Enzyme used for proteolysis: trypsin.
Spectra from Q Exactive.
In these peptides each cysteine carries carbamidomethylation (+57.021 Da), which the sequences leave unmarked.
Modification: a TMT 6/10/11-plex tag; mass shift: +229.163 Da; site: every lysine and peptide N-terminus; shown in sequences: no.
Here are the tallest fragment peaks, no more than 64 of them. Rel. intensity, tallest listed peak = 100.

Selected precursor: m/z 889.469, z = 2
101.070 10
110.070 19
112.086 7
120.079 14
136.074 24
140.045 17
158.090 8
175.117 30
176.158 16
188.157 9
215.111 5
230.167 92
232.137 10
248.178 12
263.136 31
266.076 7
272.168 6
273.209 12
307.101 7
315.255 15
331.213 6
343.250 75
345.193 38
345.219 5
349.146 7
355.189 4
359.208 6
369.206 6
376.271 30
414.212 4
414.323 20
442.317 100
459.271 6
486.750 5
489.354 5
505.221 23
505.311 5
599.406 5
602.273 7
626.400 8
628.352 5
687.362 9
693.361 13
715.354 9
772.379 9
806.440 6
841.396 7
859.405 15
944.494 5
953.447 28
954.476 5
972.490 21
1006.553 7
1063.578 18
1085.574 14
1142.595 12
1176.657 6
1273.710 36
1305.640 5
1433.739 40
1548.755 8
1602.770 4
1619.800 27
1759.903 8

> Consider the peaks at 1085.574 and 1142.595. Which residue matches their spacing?
The interval measures 57.021 and matches glycine (G), residue mass 57.021.

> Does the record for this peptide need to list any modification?
Negative.

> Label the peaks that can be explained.
m/z 175.117: y1 +R
m/z 232.137: y2 +G
m/z 345.219: y3 +I
m/z 693.361: y6 +GYQ
m/z 806.440: y7 +I
m/z 1006.553: y9 +SL
m/z 1063.578: y10 +G
m/z 1176.657: y11 +L
m/z 1273.710: y12 +P
m/z 345.193: b1 +D
m/z 505.221: b2 +C
m/z 602.273: b3 +P
m/z 715.354: b4 +L
m/z 772.379: b5 +G
m/z 859.405: b6 +S
m/z 972.490: b7 +L
m/z 1085.574: b8 +I
m/z 1142.595: b9 +G
m/z 158.090: y1-NH3
m/z 215.111: y2-NH3
m/z 628.352: y12-H2O 2+
m/z 841.396: b6-H2O
m/z 954.476: b7-H2O
m/z 687.362: a4
m/z 944.494: a7
m/z 349.146: int(GYQ)
m/z 101.070: imm. Q
m/z 112.086: imm. R-NH3
m/z 136.074: imm. Y
m/z 230.167: intact tag

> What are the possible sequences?
DCPLGSLIGYQIGR
Confidence in the match: near certain, 99%